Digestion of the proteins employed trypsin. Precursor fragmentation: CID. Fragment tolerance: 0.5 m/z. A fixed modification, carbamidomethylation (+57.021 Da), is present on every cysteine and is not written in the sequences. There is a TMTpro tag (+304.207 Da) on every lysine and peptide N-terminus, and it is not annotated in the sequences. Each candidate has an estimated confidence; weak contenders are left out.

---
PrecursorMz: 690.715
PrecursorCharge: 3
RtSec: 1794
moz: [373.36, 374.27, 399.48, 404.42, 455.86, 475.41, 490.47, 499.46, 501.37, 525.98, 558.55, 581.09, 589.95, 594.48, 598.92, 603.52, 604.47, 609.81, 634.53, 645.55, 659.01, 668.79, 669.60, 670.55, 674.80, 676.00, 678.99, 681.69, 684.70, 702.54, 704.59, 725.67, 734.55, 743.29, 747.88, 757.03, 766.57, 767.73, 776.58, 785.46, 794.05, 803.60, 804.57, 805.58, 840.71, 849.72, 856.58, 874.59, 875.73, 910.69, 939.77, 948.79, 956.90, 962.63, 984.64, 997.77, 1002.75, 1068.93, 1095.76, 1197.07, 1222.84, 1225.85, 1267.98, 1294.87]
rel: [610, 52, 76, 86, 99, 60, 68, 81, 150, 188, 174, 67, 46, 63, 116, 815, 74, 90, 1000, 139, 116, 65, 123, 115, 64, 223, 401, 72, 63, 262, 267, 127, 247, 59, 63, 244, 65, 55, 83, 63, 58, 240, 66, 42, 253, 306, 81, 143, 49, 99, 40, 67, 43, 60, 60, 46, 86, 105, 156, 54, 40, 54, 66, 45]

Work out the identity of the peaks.
y3 at 373.36, y3 isotope at 374.27, b1 at 404.42, b2 at 475.41, b7²⁺ at 499.46, y4 at 501.37, y5 at 558.55, y12²⁺ at 581.09, b9²⁺ at 598.92, b3 at 603.52, b3 isotope at 604.47, b10²⁺ at 634.53, y6 at 645.55, b11-H2O²⁺ at 676.00, y7 at 702.54, b12-H2O²⁺ at 704.59, y15-H2O²⁺ at 725.67, y15²⁺ at 734.55, b13²⁺ at 757.03, b14-H2O²⁺ at 776.58, y8 at 803.60, y8 isotope at 804.57, b15-H2O²⁺ at 840.71, b15²⁺ at 849.72, y9-H2O at 856.58, y9 at 874.59, y9 isotope at 875.73, b6 at 910.69, b17-H2O²⁺ at 939.77, b17²⁺ at 948.79, y10-H2O at 984.64, b7 at 997.77, y10 at 1002.75, b8 at 1068.93, b10 at 1267.98

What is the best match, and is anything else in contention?
VAQPPLSAQATGSGQPTR 99%

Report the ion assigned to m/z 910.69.
Peak m/z 910.69 -> b6: the first 6 residues (VAQPPL), charge 1+.

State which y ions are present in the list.
y3, y4, y5, y6, y7, y8, y9, y10, y12 and y15.

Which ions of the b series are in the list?
b1, b2, b3, b6, b7, b8, b9, b10, b13, b15 and b17.